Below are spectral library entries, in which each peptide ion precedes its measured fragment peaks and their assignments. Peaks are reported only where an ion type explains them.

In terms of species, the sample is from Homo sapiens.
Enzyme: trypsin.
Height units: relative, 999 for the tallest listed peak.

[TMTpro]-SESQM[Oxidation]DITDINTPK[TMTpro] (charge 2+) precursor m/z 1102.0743
[
216.0975 26 = internal-SQ,
263.0697 17 = internal-M[Oxidation]D,
305.2144 150 = cleaved tag,
364.2514 39 = a1,
392.2463 150 = b1,
451.3200 180 = y1,
478.1595 11 = internal-SQM[Oxidation]D,
493.2945 56 = a2,
503.2769 14 = b2-H2O,
521.2889 165 = b2,
530.3622 12 = y2-H2O,
548.3727 999 = y2,
580.3267 36 = a3,
590.3106 17 = b3-H2O,
608.3207 107 = b3,
631.4089 32 = y3-H2O,
649.4206 151 = y3,
708.3851 59 = a4,
718.3680 26 = b4-H2O,
736.3794 158 = b4,
745.4527 23 = y4-H2O,
763.4636 124 = y4,
819.4188 40 = b5-CH4SO,
859.5274 14 = y5-NH3,
876.5455 86 = y5,
883.4152 41 = b5,
934.4439 212 = b6-CH4SO,
991.5740 35 = y6,
998.4415 115 = b6,
1047.5234 57 = b7-CH4SO,
1075.6029 14 = y7-NH3,
1092.6218 33 = y7,
1111.5244 34 = b7,
1148.5726 21 = b8-CH4SO,
1205.7120 19 = y8,
1212.5735 10 = b8,
1263.6035 98 = b9-CH4SO,
1327.5962 50 = b9,
1376.6854 28 = b10-CH4SO,
1490.7288 19 = b11-CH4SO,
1591.7794 16 = b12-CH4SO
]
Assignment confidence: 99%